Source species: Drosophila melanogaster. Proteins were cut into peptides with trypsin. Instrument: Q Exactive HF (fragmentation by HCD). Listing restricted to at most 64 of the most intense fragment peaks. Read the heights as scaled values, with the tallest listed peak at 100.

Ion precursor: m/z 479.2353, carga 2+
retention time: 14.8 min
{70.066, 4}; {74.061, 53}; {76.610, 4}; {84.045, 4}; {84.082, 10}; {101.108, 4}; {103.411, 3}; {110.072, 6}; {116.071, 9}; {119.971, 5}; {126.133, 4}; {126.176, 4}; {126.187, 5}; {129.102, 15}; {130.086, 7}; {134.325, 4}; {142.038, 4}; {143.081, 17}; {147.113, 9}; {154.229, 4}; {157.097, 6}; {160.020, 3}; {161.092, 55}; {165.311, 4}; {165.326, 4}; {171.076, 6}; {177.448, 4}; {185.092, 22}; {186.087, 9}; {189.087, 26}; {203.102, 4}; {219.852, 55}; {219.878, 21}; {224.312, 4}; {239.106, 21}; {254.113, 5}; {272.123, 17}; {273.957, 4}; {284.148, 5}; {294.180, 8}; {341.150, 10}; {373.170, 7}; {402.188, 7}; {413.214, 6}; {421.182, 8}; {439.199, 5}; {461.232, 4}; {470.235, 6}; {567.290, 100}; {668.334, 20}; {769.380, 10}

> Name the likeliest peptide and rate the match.
TSTTPGHEK
Match probability: 99%

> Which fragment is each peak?
70.066 = P immonium | 74.061 = a1 | 84.045 = E-H2O immonium | 84.082 = K-NH3 immonium | 101.108 = K immonium | 110.072 = H immonium | 129.102 = y1-H2O | 130.086 = y1-NH3 | 147.113 = y1 | 161.092 = a2 | 171.076 = b2-H2O | 185.092 = int. TT-H2O | 189.087 = b2 | 203.102 = int. TT | 272.123 = b3-H2O | 284.148 = y5^2 | 373.170 = b4-H2O | 413.214 = y3 | 421.182 = int. PGHE | 470.235 = y4 | 567.290 = y5 | 668.334 = y6 | 769.380 = y7

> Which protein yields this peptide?
GTP cyclohydrolase 1 (Pu, P48596), residues 113 to 121.

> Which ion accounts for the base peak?
The peak at m/z 567.290 is y5: the last 5 residues (PGHEK), charge 1+.

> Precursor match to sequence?
The calculated value is m/z 479.2354, and the resulting error is -0.3 ppm.

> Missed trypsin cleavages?
None.